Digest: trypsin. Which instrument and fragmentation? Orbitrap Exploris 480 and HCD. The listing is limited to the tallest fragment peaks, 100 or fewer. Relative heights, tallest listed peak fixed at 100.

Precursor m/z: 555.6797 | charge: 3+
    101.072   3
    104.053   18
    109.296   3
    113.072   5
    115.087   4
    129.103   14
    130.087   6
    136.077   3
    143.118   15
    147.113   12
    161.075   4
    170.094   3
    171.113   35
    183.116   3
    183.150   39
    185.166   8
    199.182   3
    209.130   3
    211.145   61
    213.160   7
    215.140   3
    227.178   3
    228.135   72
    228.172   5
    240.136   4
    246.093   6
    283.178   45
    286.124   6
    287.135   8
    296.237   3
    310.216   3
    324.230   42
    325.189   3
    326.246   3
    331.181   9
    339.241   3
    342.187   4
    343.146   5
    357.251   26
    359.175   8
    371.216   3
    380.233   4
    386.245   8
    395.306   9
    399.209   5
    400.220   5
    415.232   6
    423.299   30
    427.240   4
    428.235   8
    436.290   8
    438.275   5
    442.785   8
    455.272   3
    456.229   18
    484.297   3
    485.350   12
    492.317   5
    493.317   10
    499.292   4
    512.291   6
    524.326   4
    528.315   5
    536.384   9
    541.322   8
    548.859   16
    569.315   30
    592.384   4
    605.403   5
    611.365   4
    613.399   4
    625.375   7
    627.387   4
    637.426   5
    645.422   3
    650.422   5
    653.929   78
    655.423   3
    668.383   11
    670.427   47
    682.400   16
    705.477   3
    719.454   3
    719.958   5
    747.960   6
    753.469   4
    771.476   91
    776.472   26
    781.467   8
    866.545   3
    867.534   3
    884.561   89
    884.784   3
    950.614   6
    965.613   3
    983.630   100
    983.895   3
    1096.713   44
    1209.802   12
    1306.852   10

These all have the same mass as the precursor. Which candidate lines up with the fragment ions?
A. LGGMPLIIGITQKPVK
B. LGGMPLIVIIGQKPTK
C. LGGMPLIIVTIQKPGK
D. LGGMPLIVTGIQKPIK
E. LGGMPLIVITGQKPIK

Answer: E
Totals of matched b and y ions: 18 for A, 23 for B, 21 for C, 24 for D and 26 for E.

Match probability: 99%
What each peak is: Imm-Q 101.072; Imm-M 104.053; y1-18 129.103; y1-17 130.087; a2 143.118; y1 147.113; b2 171.113; internal PL-28 183.150; internal IV-28 185.166; internal LI-28 199.182; internal PL 211.145; internal IV 213.160; internal IT 215.140; internal LI 227.178; b3 228.135; internal GGM 246.093; internal GMP 286.124; internal TGQ 287.135; internal PLI 324.230; internal LIV 326.246; a4 331.181; y3-18 339.241; internal MPL 342.187; internal GGMP 343.146; y3 357.251; b4 359.175; y7^2 386.245; internal GMPL 399.209; internal ITGQ 400.220; internal TGQK 415.232; internal PLIV 423.299; a5 428.235; y8^2 442.785; internal MPLI 455.272; b5 456.229; y4 485.350; y9^2 492.317; internal PLIVI 536.384; a6 541.322; y10^2 548.859; b6 569.315; y11^2 605.403; y12-17^2 645.422; y12^2 653.929; y6 670.427; b7 682.400; y13^2 719.454; y13^2 M+1 719.958; y14^2 747.960; y7-18 753.469; y7 771.476; y15^2 776.472; b8 781.467; y8-18 866.545; y8-17 867.534; y8 884.561; y9-18 965.613; y9 983.630; y10 1096.713; y11 1209.802; y12 1306.852